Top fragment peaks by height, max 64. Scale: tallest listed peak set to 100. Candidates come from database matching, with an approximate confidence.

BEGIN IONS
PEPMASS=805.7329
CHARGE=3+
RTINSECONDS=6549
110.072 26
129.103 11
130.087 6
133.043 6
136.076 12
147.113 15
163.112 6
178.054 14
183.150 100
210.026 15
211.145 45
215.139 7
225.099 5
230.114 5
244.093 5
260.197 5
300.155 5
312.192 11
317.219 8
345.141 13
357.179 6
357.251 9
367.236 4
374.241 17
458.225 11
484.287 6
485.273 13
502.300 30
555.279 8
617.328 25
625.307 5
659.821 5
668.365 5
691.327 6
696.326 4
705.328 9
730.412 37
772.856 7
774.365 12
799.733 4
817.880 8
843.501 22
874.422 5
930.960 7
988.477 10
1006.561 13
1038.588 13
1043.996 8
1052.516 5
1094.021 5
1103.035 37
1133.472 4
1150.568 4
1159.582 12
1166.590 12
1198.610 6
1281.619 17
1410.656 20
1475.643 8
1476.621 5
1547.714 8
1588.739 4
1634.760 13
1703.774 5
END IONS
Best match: PLTQDLLSHEDC[Carbamidomethyl]YILDQGGLK (prob. 99%)
Molecular formula: C105H167N27O36S
Theoretical neutral mass: 2414.1788 Da
Mass error: -0.8 ppm
Bond coverage: 20 of 20
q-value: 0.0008
Protein's organism: Homo sapiens
Annotated peaks:
110.072: immonium H
129.103: y1-H2O
130.087: y1-NH3
133.043: immonium C(cam)
136.076: immonium Y
147.113: y1
183.150: a2
211.145: b2
215.139: internal-LT
225.099: internal-SH
230.114: internal-TQ
244.093: internal-QD
260.197: y2
312.192: b3
317.219: y3
345.141: internal-TQD
357.179: internal-QDL
374.241: y4
458.225: internal-LTQD
485.273: y5-NH3
502.300: y5
555.279: b5
617.328: y6
625.307: b11++
668.365: b6
696.326: b12-H2O++
705.328: b12++
730.412: y7
774.365: y13++
799.733: precursor-H2O+++
817.880: y14++
843.501: y8
874.422: y15++
930.960: y16++
988.477: y17++
1006.561: y9
1043.996: y18-NH3++
1052.516: y18++
1094.021: y19-H2O++
1103.035: y19++
1150.568: y20-H2O++
1159.582: y20++
1166.590: y10
1281.619: y11
1410.656: y12
1547.714: y13
1634.760: y14

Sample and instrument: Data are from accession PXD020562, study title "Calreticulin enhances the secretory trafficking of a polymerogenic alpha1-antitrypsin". Taxonomy: Homo sapiens. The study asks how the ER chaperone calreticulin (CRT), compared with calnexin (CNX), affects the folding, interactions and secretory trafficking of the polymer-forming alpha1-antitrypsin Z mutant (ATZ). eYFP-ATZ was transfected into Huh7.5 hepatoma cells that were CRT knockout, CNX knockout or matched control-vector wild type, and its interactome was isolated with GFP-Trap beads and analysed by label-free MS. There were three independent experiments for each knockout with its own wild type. Conditions of this sample: strain: Huh7.5; material: hepatoma cells; treatment: transfected with eYFP-ATZ; extract: GFP-Trap pull-down of eYFP-ATZ. The sample was digested using trypsin. Fragment ions were generated by HCD.